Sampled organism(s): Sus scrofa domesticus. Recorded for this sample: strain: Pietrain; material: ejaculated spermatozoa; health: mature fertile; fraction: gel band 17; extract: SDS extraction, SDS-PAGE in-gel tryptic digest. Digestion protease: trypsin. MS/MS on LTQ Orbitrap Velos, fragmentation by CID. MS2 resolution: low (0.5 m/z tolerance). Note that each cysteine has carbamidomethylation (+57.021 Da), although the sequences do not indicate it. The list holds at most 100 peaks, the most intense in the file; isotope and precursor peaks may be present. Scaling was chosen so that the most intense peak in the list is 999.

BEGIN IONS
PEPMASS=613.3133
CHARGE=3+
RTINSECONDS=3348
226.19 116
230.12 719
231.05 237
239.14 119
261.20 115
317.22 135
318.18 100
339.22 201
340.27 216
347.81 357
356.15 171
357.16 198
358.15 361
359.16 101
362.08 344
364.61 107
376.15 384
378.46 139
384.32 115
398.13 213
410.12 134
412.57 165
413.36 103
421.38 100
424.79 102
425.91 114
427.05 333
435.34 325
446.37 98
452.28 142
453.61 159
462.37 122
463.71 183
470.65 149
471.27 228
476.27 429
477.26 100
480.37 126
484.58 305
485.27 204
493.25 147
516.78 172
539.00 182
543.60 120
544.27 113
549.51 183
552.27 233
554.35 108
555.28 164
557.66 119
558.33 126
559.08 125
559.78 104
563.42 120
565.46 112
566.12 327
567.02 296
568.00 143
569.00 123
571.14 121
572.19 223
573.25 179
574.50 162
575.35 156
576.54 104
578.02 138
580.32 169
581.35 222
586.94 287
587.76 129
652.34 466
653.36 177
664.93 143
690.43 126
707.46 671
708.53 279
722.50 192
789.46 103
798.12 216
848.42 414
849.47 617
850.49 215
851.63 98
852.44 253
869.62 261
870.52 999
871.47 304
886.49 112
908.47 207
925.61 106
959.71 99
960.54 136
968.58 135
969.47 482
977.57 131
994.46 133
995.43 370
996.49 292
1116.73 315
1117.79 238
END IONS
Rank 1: DKNNHLFVYTLW(diox)QK
Conf.: fairly high
Formula: C85H124N22O24
Error: +1.2 ppm
Intensity explained: 28%
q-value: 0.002
Protein: Epididymal protein 3B (E3, Q8MI70)
Location: 62-75
Protein's organism: Sus scrofa
Measured neutral mass: 1836.918 Da
Order not shown by the fragments: D1-K2, N4-L6, T10-L11, W12-K14
Annotated peaks:
b2-H2O	226.19
b3-H2O	340.27
b3	358.15
b3 isotope	359.16
b6++	362.08
b7++	435.34
y3	493.25
b9++	566.12
y5	707.46
y5 isotope	708.53
b6	722.50
y12++	798.12
b7	869.62
y6	870.52
y6 isotope	871.47
b8	968.58
y7	969.47
y8	1116.73
y8 isotope	1117.79